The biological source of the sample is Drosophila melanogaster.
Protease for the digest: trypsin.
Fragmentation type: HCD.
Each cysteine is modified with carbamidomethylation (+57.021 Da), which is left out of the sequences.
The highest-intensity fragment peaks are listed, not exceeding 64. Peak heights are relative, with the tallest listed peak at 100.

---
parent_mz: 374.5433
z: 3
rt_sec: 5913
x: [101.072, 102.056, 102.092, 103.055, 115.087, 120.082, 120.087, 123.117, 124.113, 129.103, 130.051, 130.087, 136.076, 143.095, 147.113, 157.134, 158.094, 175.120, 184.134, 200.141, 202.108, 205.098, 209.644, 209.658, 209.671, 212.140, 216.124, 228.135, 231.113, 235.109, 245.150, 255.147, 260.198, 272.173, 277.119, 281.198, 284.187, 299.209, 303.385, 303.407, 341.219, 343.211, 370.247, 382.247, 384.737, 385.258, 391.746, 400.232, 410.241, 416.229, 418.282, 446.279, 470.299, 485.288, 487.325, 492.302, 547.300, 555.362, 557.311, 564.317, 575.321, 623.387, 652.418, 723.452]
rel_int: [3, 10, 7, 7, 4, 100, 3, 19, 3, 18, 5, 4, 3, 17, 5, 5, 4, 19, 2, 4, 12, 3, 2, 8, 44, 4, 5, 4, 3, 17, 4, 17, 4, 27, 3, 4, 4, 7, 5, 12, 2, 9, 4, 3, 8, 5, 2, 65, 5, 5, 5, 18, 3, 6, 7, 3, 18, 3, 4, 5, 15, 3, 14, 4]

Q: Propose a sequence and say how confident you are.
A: KGLFEFGAPR, secure

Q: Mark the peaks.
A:
immonium E: 102.056
immonium F: 120.082
y1-NH3: 158.094
y1: 175.120
internal FG: 205.098
y2-NH3: 255.147
y2: 272.173
internal FE: 277.119
b3-H2O: 281.198
b3: 299.209
y3: 343.211
y4: 400.232
a4: 418.282
b4: 446.279
y5: 547.300
b5-H2O: 557.311
b5: 575.321

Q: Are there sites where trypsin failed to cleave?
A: Yes: after K1 (1 in all).

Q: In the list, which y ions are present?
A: y1, y2, y3, y4 and y5.

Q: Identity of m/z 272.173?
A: Identity of m/z 272.173: y2 - the last 2 residues (PR), charge 1+.